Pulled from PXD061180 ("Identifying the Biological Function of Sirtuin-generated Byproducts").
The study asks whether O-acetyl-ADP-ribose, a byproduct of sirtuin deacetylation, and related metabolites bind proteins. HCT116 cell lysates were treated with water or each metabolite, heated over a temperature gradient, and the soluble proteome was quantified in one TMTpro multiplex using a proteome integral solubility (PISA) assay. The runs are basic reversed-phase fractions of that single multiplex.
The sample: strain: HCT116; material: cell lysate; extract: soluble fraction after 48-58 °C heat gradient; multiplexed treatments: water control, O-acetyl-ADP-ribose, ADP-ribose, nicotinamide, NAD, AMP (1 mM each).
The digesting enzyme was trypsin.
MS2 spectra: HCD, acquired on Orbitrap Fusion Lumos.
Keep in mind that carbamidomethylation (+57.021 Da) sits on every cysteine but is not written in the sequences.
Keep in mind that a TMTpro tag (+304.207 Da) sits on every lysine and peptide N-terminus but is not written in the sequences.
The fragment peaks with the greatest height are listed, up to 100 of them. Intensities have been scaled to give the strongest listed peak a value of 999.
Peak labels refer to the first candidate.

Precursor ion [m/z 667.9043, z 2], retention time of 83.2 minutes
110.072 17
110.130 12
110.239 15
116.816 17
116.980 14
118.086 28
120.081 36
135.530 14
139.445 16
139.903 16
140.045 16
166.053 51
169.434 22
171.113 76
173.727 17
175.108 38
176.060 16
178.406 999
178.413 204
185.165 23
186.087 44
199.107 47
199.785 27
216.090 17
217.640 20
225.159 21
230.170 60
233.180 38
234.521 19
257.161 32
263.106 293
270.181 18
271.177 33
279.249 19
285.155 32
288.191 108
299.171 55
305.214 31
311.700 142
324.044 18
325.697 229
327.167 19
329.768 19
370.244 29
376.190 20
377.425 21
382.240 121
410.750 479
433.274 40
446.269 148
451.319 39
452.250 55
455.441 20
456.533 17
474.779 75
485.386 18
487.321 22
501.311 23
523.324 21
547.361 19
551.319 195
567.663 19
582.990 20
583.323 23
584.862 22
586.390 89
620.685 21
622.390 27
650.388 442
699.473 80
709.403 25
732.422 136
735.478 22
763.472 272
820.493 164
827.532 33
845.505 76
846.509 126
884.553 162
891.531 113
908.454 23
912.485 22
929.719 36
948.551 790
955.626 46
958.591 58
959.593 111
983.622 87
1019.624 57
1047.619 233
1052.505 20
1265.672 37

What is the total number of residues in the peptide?
11 residues long.

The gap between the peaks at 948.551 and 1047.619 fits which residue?
Gap: 99.068 | Match: valine (V) | Residue mass: 99.068

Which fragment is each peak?
m/z 118.09: y1+ +V
m/z 175.11: y2+ +G
m/z 288.19: y3+ +I
m/z 452.25: b1+ +M[+15.9949]
m/z 551.32: b2+ +V
m/z 650.39: b3+ +V
m/z 763.47: b4+ +I
m/z 820.49: b5+ +G
m/z 891.53: b6+ +A
m/z 948.55: b7+ +G
m/z 1047.62: b8+ +V
m/z 270.18: y3-H2O+
m/z 487.32: b2-CH4SO+
m/z 586.39: b3-CH4SO+
m/z 699.47: b4-CH4SO+
m/z 827.53: b6-CH4SO+
m/z 884.55: b7-CH4SO+
m/z 983.62: b8-CH4SO+
m/z 523.32: a2+
m/z 622.39: a3+
m/z 735.48: a4+
m/z 1019.62: a8+
m/z 186.09: internal GAG
m/z 285.16: internal GAGV
m/z 299.17: internal IGAG
m/z 305.21: tag ion

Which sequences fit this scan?
M[+15.9949]VVIGAGVIGV [secure, 99%]

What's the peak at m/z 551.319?
Peak m/z 551.319 -> b2+: the first 2 residues (MV), charge 1+.

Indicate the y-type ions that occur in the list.
y1, y2 and y3.

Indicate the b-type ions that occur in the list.
b1, b2, b3, b4, b5, b6, b7 and b8.